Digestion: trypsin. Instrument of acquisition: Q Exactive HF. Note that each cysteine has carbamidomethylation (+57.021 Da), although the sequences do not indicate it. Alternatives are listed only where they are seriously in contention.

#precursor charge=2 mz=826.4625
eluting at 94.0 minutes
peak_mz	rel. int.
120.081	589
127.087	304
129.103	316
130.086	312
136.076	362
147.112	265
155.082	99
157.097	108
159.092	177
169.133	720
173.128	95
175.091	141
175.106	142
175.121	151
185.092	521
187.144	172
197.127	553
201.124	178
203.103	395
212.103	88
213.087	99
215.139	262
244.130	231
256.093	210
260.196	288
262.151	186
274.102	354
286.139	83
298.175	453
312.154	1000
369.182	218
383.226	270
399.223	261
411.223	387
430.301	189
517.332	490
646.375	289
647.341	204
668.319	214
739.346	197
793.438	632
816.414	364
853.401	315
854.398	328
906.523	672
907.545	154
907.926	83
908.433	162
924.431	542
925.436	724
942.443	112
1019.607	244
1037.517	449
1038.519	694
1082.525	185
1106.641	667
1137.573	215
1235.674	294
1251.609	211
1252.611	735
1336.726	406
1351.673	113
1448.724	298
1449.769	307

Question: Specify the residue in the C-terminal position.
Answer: Lysine [K].

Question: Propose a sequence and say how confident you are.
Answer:
1. TTLTESLLFESGIIK (prob. 0.99)

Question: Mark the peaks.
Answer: 120.081 -> F immonium; 129.103 -> y1-18; 130.086 -> y1-17; 147.112 -> y1; 175.106 -> a2; 185.092 -> b2-18; 203.103 -> b2; 256.093 -> int ESG-18; 260.196 -> y2; 274.102 -> int ESG; 298.175 -> b3-18; 399.223 -> b4-18; 430.301 -> y4; 517.332 -> y5; 646.375 -> y6; 793.438 -> y7; 906.523 -> y8; 1019.607 -> y9; 1106.641 -> y10; 1235.674 -> y11; 1336.726 -> y12